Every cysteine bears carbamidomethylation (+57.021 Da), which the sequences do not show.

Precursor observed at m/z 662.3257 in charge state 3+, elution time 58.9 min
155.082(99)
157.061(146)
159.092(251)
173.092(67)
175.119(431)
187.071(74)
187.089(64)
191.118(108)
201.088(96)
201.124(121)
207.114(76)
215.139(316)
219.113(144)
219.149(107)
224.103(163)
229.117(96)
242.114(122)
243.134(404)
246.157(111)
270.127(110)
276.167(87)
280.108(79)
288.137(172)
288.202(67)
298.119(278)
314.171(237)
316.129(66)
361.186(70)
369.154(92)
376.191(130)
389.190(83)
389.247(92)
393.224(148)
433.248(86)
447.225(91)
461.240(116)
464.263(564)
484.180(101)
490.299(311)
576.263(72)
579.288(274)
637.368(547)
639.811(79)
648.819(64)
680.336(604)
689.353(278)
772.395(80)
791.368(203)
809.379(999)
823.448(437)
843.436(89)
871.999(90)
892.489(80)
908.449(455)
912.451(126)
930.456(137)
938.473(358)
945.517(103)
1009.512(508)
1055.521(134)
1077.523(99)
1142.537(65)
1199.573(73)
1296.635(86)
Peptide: IEAFLDPGSFVETDAFAR
Assignment confidence: 99%
Formula: C91H133N21O29
Explained intensity: 61%
Bonds covered: 15 of 17
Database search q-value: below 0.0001
From protein: Propionyl-CoA carboxylase beta chain (PCCase) (Propanoyl-CoA:carbon dioxide ligase) (pcc, Q0RRE6)
Protein positions: 7-24
Observed mass: 1983.955 Da
Stretches of unproven order: I1-E2, L5-D6
Assigned peaks:
155.082(99) (int. PG)
157.061(146) (?)
159.092(251) (?)
173.092(67) (int. EA-CO)
175.119(431) (y1)
187.071(74) (int. DA)
187.089(64) (?)
191.118(108) (int. AF-CO)
201.088(96) (int. EA)
201.124(121) (int. LD-CO)
207.114(76) (?)
215.139(316) (a2)
219.113(144) (int. AF)
219.149(107) (?)
224.103(163) (int. PGS-H2O)
229.117(96) (int. LD)
242.114(122) (int. PGS)
243.134(404) (b2)
246.157(111) (y2)
270.127(110) (?)
276.167(87) (?)
280.108(79) (?)
288.137(172) (?)
288.202(67) (?)
298.119(278) (?)
314.171(237) (b3)
316.129(66) (?)
361.186(70) (?)
369.154(92) (?)
376.191(130) (?)
389.190(83) (?)
389.247(92) (?)
393.224(148) (y3)
433.248(86) (a4)
447.225(91) (int. AFLD)
461.240(116) (b4)
464.263(564) (y4)
484.180(101) (?)
490.299(311) (?)
576.263(72) (?)
579.288(274) (y5)
637.368(547) (?)
639.811(79) (y12-H2O(2+))
648.819(64) (y12(2+))
680.336(604) (y6)
689.353(278) (b6)
772.395(80) (?)
791.368(203) (y7-H2O)
809.379(999) (y7)
823.448(437) (?)
843.436(89) (?)
871.999(90) (?)
892.489(80) (?)
908.449(455) (y8)
912.451(126) (b9-H2O)
930.456(137) (b9)
938.473(358) (?)
945.517(103) (?)
1009.512(508) (?)
1055.521(134) (y9)
1077.523(99) (b10)
1142.537(65) (y10)
1199.573(73) (y11)
1296.635(86) (y12)
Further peaks fit a co-eluting peptide: EWADWFTLTR/2 at m/z 662.82, with y2 = 276.167; b2 = 316.129; y4 = 490.299; y5 = 637.368; y6 = 823.448; y7 = 938.473; y8 = 1009.512

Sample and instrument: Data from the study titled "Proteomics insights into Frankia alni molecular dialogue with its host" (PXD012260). The material is from Frankia alni ACN14a. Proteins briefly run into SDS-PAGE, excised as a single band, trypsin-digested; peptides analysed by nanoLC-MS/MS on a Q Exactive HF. Sample conditions: strain: ACN14a. The sample was digested using trypsin.